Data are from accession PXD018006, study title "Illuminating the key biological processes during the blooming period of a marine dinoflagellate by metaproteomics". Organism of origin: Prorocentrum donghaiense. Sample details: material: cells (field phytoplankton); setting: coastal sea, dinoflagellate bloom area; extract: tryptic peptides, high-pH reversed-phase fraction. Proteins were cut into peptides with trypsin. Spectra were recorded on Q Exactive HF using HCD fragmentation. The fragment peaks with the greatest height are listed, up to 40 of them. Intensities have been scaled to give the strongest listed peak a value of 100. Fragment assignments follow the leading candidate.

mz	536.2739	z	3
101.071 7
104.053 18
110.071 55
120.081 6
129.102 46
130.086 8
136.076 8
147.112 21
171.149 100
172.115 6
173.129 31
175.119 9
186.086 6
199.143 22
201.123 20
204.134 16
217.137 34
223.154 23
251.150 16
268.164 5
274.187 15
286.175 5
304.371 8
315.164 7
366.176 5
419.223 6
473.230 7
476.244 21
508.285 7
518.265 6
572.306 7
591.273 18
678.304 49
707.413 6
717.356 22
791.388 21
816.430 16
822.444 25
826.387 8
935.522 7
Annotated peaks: 147.112 -> y1; 204.134 -> y2; 419.223 -> y4; 476.244 -> y5; 591.273 -> y6; 678.304 -> y7; 791.388 -> y8; 717.356 -> b7; 816.430 -> b8; 129.102 -> y1-H2O; 130.086 -> y1-NH3; 315.164 -> y3-NH3; 217.137 -> a2; 101.071 -> imm(Q); 104.053 -> imm(M)
Best hit: MLKGETGVLSDGSQGK
Confidence: near certain
Chemical formula: C66H115N19O25S
Intensity explained: 43%
Precursor neutral mass: 1605.800 Da